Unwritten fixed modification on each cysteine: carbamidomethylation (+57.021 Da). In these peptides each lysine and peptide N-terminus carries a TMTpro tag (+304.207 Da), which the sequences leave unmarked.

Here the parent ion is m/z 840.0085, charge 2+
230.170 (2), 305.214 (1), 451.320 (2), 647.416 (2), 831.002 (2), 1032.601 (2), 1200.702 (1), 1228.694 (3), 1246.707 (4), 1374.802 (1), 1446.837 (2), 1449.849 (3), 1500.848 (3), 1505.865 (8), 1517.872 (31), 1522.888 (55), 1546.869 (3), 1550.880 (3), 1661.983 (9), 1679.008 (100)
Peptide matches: {"SVRPNLQEK": 0.90}
Formula: C61[13C]14H129N17[15N]4O21; Theoretical neutral mass: 1678.0023 Da; Explained intensity: 47%; Bond coverage: 2 of 8; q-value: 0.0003; Protein match: Sorbin and SH3 domain-containing protein 2 isoform X1 (SORBS2, A0A9F5MUI1); Residues: 72-80; Measured neutral mass: 1678.002 Da; Residues whose order the peaks leave open: S1-R3, P4-E8
Peak identities: precursor 1679.008, b8 1228.694, y6 1032.601, y1 451.320, b3 647.416, precursor-H2O 2+ 831.002, a8 1200.702, whole tag 305.214

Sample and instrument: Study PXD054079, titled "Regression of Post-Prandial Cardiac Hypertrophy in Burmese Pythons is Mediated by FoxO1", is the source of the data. The biological source of the sample is Python bivittatus. The sample: material: heart ventricle tissue; mixed: pooled feeding timepoints (TMT multiplex). Protease used: trypsin. Measurements were performed with Q Exactive HF-X as the instrument. Note that fragments of known charge are reported as if singly charged.